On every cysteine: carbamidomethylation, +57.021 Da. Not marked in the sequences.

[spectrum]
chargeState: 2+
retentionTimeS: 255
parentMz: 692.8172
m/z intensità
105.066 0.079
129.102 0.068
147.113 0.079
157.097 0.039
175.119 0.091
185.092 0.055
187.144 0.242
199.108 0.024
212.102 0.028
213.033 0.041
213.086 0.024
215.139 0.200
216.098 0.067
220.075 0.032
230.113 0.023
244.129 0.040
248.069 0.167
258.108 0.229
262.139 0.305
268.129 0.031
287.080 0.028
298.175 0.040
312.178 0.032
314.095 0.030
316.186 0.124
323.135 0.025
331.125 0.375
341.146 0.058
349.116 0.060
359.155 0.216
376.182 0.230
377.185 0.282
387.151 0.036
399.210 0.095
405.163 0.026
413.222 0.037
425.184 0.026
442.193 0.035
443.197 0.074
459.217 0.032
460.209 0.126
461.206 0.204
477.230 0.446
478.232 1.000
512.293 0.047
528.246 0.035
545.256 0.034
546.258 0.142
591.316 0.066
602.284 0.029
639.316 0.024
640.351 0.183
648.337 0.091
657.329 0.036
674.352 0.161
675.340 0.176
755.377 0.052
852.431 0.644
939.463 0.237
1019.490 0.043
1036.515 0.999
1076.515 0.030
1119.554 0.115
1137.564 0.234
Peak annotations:
175.119	y1
220.075	a2
248.069	b2
312.178	y2
341.146	internal PDQ
349.116	b3
399.210	y3
512.293	y4
640.351	y5
755.377	y6
852.431	y7
939.463	y8
1019.490	y9-NH3
1036.515	y9
1119.554	y10-H2O
1137.564	y10
Possible sequences:
1) SCTPSPDQISHR (prob. 99%)
PTMs: only the fixed ones
Theoretical neutral mass: 1383.6201 Da
Precursor mass error: -0.2 ppm
Explained intensity: 35%
Cleavages seen: 10 of 11
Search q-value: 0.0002

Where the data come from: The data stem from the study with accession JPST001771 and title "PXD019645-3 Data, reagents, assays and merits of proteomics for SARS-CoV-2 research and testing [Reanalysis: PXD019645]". Recorded for this sample: material: cells. Protein digestion was performed with trypsin. Data were collected on Orbitrap Fusion Lumos.